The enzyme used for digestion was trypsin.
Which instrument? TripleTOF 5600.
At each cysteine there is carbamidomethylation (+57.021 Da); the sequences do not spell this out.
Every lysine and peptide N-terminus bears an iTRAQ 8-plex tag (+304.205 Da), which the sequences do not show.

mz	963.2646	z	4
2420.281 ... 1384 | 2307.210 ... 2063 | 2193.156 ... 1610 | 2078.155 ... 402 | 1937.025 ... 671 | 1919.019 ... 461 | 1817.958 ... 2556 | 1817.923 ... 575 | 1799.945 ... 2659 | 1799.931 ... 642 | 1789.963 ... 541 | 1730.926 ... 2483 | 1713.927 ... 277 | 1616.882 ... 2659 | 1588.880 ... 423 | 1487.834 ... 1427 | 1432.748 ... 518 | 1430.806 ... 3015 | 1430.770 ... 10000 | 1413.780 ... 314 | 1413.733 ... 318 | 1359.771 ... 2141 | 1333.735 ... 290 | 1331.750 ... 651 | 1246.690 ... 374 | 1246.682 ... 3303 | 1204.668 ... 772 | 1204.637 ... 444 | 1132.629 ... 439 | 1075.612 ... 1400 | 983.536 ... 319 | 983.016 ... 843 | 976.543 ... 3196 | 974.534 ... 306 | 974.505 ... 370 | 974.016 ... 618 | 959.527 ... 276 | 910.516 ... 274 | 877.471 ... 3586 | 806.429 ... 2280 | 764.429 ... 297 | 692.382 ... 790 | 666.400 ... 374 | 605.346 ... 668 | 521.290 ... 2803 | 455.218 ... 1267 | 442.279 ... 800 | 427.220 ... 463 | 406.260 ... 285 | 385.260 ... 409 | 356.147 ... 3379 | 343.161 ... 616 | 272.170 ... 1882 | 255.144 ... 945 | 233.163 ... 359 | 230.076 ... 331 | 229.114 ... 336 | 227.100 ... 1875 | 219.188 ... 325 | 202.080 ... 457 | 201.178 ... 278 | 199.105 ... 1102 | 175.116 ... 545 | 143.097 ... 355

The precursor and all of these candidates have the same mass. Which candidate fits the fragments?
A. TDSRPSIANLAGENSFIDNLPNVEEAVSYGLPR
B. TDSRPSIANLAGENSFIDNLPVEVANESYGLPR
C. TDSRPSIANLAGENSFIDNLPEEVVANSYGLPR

TDSRPSIANLAGENSFIDNLPEEVVANSYGLPR, candidate C. Tally of matched b and y ions: 19 for A, 19 for B and 21 for C.

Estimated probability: 99%
Annotation: y1 at 175.116, y2-17 at 255.144, y2 at 272.170, PEE internal at 356.147, y3 at 385.260, b1 at 406.260, y4 at 442.279, PEEV internal at 455.218, b2 at 521.290, y5 at 605.346, y6 at 692.382, b4 at 764.429, y7 at 806.429, y8 at 877.471, b16-18(2+) at 974.016, b16-17(2+) at 974.505, y9 at 976.543, b16(2+) at 983.016, y10 at 1075.612, b8 at 1132.629, y11 at 1204.637, b9 at 1246.682, b10 at 1359.771, y13-17 at 1413.733, b11-17 at 1413.780, y13 at 1430.770, b11 at 1430.806, b12 at 1487.834, a13 at 1588.880, b13 at 1616.882, b14 at 1730.926, a15 at 1789.963, b15-18 at 1799.931, b15 at 1817.923, b18 at 2193.156, b19 at 2307.210, b20 at 2420.281